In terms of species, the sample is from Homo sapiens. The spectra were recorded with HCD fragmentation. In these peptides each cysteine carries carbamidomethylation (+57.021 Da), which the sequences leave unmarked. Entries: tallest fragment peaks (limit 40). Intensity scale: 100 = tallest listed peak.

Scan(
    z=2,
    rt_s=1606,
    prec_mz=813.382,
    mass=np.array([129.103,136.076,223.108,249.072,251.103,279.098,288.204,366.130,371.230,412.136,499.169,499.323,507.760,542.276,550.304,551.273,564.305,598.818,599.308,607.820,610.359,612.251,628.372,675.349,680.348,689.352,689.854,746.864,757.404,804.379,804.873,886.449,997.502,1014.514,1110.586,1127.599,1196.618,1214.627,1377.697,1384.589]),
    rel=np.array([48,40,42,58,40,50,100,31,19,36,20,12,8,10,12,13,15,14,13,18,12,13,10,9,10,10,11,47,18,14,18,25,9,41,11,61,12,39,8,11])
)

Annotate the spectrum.
136.076 imm. Y; 223.108 SY-CO internal; 249.072 y2; 251.103 SY internal; 279.098 YD internal; 366.130 SYD internal; 371.230 b3; 412.136 y3; 499.169 y4; 499.323 b4; 507.760 b8 2+; 564.305 b9 2+; 598.818 b10-H2O 2+; 599.308 b10-NH3 2+; 607.820 b10 2+; 610.359 b5-H2O; 612.251 y5; 628.372 b5; 680.348 b11-H2O 2+; 689.352 b11 2+; 689.854 b11 2+ isotope; 746.864 b12 2+; 757.404 b6; 804.379 p-H2O 2+; 804.873 p-NH3 2+; 886.449 b7; 1014.514 b8; 1127.599 b9; 1196.618 b10-H2O; 1214.627 b10; 1377.697 b11; 1384.589 y11

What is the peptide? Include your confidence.
KIEKEEEQLSYDD, probability 99%

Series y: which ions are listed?
y2, y3, y4, y5 and y11.

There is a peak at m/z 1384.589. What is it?
m/z 1384.589, ion y11, the last 11 residues (EKEEEQLSYDD), charge 1+.

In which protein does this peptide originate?
Intraflagellar transport protein 70B (IFT70B, Q8N4P2), residues 523 to 535; it is shared, with other genes numbering 1.